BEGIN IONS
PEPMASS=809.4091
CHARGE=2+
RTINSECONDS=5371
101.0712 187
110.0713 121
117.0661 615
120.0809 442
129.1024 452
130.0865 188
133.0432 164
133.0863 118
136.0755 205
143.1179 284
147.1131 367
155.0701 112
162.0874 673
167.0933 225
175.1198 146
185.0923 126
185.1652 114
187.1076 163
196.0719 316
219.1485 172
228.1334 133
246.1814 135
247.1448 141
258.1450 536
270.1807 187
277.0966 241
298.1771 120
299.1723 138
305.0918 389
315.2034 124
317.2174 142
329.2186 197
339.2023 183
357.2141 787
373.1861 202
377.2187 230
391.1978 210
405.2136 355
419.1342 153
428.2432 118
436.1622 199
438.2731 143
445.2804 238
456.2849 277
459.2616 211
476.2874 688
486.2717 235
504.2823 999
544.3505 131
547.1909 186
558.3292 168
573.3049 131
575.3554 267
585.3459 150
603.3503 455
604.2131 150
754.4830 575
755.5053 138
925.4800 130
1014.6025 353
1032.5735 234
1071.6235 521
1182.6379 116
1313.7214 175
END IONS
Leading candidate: [Carbamidomethyl]-SC[Carbamidomethyl]NQGPYPLVQAVK [85%]
Elemental formula: C70H112N20O22S | Monoisotopic mass: 1616.7981 Da | Precursor mass error: +3.4 ppm | Backbone bonds with an ion: 10 of 13 | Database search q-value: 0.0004 | Source protein: Chitinase-3-like protein 2 (CHI3L2, Q15782) | Location: 371-384 | Neutral mass: 1616.804 Da | Residues the ladder does not order: S1-C2, P6-Y7, P8-L9
Peak identities: y1 at 147.1131 | y2 at 246.1814 | y3 at 317.2174 | y4 at 445.2804 | y5 at 544.3505 | y7 at 754.4830 | y9 at 1014.6025 | y10 at 1071.6235 | y12 at 1313.7214 | b2 at 305.0918 | b3 at 419.1342 | b4 at 547.1909 | b5 at 604.2131 | y1-H2O at 129.1024 | y1-NH3 at 130.0865 | y4-NH3 at 428.2432 | y11-NH3 at 1182.6379 | a1 at 117.0661 | a2 at 277.0966 | int. VQA at 299.1723 | int. PLVQ at 438.2731 | imm. Q at 101.0712 | imm. C(cam) at 133.0432 | imm. Y at 136.0755

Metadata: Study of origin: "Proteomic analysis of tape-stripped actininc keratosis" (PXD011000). The sample is from Homo sapiens. Digestion of the proteins employed trypsin. Setup: Q Exactive, HCD.